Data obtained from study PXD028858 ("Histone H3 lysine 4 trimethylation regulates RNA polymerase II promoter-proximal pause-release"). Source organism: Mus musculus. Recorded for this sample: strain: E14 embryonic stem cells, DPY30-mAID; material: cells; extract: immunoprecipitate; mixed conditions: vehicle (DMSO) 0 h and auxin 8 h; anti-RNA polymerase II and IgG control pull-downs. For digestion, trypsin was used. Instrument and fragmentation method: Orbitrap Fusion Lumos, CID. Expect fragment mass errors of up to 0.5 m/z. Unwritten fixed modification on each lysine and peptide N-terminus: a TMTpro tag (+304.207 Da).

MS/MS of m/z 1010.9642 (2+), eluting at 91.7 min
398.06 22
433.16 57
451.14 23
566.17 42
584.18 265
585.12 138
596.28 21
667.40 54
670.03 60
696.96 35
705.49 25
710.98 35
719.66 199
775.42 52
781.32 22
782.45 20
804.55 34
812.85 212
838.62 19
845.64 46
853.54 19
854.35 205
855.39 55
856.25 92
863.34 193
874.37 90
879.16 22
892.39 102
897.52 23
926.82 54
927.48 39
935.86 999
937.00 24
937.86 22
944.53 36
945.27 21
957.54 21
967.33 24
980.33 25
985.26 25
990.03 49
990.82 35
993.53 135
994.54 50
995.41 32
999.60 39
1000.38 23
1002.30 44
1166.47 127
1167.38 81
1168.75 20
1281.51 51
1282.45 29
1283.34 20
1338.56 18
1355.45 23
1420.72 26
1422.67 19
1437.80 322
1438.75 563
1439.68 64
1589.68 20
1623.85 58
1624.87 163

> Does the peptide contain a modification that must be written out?
The answer is no.

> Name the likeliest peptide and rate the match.
1. QYANDNGVDGVWTYD 0.99

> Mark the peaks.
398.06 = y3, 584.18 = y4, 433.16 = b1, 596.28 = b2, 667.40 = b3, 781.32 = b4, 1166.47 = b8, 1281.51 = b9, 1338.56 = b10, 1437.80 = b11, 1623.85 = b12, 566.17 = y4-H2O, 993.53 = b6-NH3, 1420.72 = b11-NH3, 994.54 = b6-NH3 isotope, 1167.38 = b8 isotope, 1282.45 = b9 isotope

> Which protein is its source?
Immunoglobulin G-binding protein G (spg, P06654, Streptococcus sp.), residues 328 to 342.

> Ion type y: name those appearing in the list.
y3 and y4.